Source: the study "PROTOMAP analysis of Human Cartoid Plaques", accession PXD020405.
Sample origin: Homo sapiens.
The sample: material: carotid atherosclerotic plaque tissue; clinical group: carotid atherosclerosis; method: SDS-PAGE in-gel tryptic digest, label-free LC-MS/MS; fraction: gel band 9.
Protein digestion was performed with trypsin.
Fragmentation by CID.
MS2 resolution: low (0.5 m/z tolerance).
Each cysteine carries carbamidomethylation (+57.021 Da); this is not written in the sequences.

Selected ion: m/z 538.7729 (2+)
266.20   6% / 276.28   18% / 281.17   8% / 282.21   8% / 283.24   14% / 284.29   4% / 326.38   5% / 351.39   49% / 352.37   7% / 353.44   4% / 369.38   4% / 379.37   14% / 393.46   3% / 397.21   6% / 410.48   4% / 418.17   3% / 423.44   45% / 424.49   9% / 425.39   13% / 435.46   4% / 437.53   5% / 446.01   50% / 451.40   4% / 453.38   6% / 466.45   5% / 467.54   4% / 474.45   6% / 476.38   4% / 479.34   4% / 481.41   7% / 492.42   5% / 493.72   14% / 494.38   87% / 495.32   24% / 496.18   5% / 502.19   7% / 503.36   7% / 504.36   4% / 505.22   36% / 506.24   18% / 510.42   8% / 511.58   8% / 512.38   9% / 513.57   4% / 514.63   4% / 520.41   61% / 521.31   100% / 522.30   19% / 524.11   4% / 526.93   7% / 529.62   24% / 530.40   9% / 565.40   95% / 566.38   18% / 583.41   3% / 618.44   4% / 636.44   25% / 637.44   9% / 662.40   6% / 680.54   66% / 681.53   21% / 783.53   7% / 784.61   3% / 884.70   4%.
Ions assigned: 276.28 -> y2+, 423.44 -> y3+, 494.38 -> y4+, 565.40 -> y5+, 283.24 -> y5++, 680.54 -> y6+, 446.01 -> y8++, 512.38 -> b5+, 583.41 -> b6+, 476.38 -> y4-H2O+, 662.40 -> y6-H2O+, 266.20 -> b3-H2O+, 379.37 -> b4-H2O+, 636.44 -> b7-H2O+, 783.53 -> b8-H2O+, 369.38 -> a4+, 424.49 -> y3+ M+1, 495.32 -> y4+ M+1, 566.38 -> y5+ M+1, 637.44 -> b7-H2O+ M+1, 681.53 -> y6+ M+1, 784.61 -> b8-H2O+ M+1
Matches: {"EGPIDAAFTR": "99%"}
Formula: C47H73N13O16; Theoretical neutral mass: 1075.5298 Da; Bonds covered: 6 of 9; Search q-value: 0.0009; Protein match: Vitronectin (VTN, P04004); Peptide ends: one end was not made by the enzyme; Stretches of unproven order: E1-G2, P3-I4, T9-R10